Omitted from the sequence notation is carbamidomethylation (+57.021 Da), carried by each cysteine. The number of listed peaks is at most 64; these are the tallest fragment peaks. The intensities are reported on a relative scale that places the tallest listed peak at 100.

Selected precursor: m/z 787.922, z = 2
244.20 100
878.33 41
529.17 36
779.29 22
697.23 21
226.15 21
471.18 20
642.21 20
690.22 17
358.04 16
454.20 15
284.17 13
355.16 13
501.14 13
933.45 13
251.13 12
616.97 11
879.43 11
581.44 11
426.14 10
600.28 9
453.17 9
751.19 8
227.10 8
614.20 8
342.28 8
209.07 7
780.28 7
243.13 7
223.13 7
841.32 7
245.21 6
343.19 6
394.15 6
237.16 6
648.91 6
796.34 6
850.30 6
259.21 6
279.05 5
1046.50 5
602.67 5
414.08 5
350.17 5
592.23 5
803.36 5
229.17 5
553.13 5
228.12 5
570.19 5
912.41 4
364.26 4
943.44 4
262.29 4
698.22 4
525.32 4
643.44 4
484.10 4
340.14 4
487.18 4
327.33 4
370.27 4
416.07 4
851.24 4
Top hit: YDIHIHVPEGAVPK, 0.99
Modifications: none
Formula: C73H111N19O20
Bond coverage: 11 of 13
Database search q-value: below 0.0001
Source protein: Lon protease 1 (lon1, P37945)
Position in protein: 660-673
Protein's organism: Bacillus subtilis
Order taken from the database: Y1-D2, P13-K14
Ions assigned: 244.20 is y(2), 343.19 is y(3), 414.08 is y(4), 471.18 is y(5), 600.28 is y(6), 697.23 is y(7), 796.34 is y(8), 933.45 is y(9), 1046.50 is y(10), 592.23 is y(11)(2+), 648.91 is y(12)(2+), 279.05 is b(2), 529.17 is b(4), 642.21 is b(5), 779.29 is b(6), 878.33 is b(7), 581.44 is b(10)(2+), 616.97 is b(11)(2+), 226.15 is y(2)-H2O, 453.17 is y(5)-H2O, 454.20 is y(5)-NH3, 251.13 is a(2), 501.14 is a(4), 614.20 is a(5), 698.22 is y(7) M+1, 780.28 is b(6) M+1, 879.43 is b(7) M+1

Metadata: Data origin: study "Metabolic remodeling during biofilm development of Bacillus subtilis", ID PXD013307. This one is from Bacillus subtilis subsp. subtilis NCIB 3610 = ATCC 6051 = DSM 10. The protease here was trypsin. The fragments were produced by HCD. Expect fragment mass errors of up to 0.5 m/z.